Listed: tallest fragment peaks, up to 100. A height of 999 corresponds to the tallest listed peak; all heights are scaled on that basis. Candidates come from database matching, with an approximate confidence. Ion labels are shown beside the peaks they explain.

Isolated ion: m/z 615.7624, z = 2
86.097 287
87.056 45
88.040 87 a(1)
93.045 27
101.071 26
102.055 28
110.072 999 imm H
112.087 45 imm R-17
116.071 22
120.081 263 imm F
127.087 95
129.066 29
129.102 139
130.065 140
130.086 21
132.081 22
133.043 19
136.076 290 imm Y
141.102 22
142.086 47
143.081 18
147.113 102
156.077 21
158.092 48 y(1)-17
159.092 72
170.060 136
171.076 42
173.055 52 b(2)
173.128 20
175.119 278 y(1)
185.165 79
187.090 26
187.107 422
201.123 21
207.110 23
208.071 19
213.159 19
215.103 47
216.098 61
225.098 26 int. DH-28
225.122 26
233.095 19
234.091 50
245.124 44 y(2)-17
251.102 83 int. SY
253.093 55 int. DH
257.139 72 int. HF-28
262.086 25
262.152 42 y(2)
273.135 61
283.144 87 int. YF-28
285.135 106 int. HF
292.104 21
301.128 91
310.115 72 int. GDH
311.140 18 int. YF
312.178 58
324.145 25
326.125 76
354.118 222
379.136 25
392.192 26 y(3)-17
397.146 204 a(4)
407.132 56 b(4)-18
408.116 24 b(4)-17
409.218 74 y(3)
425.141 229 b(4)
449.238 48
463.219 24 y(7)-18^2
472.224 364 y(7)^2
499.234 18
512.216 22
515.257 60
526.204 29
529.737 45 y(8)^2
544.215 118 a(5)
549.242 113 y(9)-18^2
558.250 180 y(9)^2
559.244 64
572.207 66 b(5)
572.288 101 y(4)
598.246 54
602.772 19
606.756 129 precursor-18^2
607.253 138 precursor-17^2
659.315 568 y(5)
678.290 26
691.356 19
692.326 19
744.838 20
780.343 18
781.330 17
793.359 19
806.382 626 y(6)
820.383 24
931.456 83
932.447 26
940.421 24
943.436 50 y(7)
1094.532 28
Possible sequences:
  N[Deamidated]GDHFSYFSR (99%)
Theoretical neutral mass: 1229.5102 Da
Matched intensity: 63%
Backbone bonds with an ion: 9 of 9
Protein: DNA ligase 3 (LIG3, P49916)
Residues: 519-528
Taxon: Homo sapiens
Precursor neutral mass: 1229.510 Da

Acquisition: The biological material was derived from Homo sapiens. Sample conditions: strain: LoVo. Digestion of the proteins employed trypsin. The experiment used HCD for fragmentation.